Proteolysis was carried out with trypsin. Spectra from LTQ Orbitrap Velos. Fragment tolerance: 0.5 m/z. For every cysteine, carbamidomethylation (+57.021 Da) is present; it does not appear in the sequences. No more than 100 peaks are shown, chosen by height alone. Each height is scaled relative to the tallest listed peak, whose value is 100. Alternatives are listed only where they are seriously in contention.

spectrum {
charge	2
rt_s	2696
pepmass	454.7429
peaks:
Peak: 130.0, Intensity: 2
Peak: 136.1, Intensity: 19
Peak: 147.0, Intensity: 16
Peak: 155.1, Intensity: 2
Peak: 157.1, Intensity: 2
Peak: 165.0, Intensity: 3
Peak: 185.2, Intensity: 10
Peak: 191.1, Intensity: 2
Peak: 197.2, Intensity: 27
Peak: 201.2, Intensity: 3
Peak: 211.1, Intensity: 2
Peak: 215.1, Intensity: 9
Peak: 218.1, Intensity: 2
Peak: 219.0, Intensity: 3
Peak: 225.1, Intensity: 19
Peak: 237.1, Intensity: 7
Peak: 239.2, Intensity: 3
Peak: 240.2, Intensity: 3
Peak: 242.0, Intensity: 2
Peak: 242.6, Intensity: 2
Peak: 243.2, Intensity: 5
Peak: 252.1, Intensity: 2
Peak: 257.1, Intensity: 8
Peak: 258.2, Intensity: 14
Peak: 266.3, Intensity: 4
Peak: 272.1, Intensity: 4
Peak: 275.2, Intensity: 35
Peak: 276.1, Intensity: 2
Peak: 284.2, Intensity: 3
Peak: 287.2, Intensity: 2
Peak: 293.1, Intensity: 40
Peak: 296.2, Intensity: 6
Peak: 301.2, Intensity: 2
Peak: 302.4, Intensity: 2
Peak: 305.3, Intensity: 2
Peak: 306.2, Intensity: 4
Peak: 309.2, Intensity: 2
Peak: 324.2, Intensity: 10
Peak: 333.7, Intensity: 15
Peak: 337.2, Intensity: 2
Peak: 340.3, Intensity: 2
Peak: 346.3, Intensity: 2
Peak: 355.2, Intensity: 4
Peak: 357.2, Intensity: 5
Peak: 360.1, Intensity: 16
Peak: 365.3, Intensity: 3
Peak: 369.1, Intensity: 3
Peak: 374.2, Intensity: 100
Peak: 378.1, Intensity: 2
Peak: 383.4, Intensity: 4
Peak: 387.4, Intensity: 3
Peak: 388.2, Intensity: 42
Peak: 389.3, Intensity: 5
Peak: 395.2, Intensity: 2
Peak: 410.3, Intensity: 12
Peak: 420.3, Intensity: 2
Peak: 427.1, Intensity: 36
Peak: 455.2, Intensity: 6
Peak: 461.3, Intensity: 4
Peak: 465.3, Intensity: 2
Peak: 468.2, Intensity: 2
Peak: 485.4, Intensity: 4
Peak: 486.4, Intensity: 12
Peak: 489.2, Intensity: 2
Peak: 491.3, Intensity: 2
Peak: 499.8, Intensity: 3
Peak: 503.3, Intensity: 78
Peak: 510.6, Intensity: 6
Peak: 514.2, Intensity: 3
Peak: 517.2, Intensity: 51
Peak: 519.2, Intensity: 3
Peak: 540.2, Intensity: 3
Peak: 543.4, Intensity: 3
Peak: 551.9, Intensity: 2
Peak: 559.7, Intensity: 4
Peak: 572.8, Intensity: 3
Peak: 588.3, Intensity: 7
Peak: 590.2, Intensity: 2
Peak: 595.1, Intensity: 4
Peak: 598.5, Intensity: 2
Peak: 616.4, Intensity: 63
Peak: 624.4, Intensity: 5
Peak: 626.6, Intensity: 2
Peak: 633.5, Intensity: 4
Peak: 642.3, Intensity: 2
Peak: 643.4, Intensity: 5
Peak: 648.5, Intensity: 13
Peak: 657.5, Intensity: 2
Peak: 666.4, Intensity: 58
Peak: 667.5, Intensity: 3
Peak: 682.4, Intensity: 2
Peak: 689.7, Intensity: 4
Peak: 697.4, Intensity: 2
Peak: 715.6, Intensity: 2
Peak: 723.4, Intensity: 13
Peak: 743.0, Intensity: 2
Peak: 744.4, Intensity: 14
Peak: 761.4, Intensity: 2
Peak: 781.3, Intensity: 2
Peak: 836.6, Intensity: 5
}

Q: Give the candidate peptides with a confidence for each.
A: EIYEVQK
Confidence: 99%
Runners-up: none

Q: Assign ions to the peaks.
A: 374.2: y3, 503.3: y4, 616.4: b5-H2O, 666.4: y5, 517.2: b4-H2O, 388.2: b3-H2O, 275.2: y2, 136.1: immonium Y, 225.1: b2-H2O, 147.0: y1, 333.7: y5++, 258.2: y2-NH3, 744.4: b6-H2O, 486.4: y4-NH3, 215.1: a2, 257.1: y2-H2O, 357.2: y3-NH3, 243.2: b2, 389.3: b3-H2O isotope, 667.5: y5 isotope, 761.4: y6-H2O